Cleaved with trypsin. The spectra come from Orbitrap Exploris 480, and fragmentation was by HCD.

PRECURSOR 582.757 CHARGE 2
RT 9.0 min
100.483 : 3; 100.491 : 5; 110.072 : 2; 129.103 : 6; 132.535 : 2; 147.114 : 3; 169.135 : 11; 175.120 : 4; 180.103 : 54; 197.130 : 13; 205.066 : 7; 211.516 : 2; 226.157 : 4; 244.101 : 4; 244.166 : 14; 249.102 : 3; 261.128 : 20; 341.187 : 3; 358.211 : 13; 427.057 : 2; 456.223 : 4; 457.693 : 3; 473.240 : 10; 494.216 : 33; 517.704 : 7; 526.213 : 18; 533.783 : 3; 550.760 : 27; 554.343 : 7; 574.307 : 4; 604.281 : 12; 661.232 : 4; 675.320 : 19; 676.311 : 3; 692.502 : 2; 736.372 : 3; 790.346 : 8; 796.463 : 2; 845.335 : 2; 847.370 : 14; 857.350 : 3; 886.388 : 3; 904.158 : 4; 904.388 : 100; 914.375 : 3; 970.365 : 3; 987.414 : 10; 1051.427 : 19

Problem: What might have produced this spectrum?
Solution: IM[Oxidation]GGDAMDNPK
Assignment confidence: 0.99
Close rivals: none

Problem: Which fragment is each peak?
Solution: 129.103 [y1-H2O] | 147.114 [y1] | 197.130 [b2-CH4SO] | 205.066 [M[Oxidation]G internal] | 226.157 [y2-H2O] | 244.166 [y2] | 261.128 [b2] | 341.187 [y3-NH3] | 358.211 [y3] | 473.240 [y4] | 494.216 [y10-CH4SO++] | 517.704 [y10-NH3++] | 526.213 [y10++] | 550.760 [prec-CH4SO++] | 604.281 [y5] | 675.320 [y6] | 790.346 [y7] | 847.370 [y8] | 857.350 [b9-CH4SO] | 886.388 [y9-H2O] | 904.388 [y9] | 1051.427 [y10]

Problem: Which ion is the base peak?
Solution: Identity of m/z 904.388: y9 - the last 9 residues (GGDAMDNPK), charge 1+.

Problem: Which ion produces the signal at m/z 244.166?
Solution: m/z 244.166 corresponds to y2, i.e. the last 2 residues (PK), charge 1+.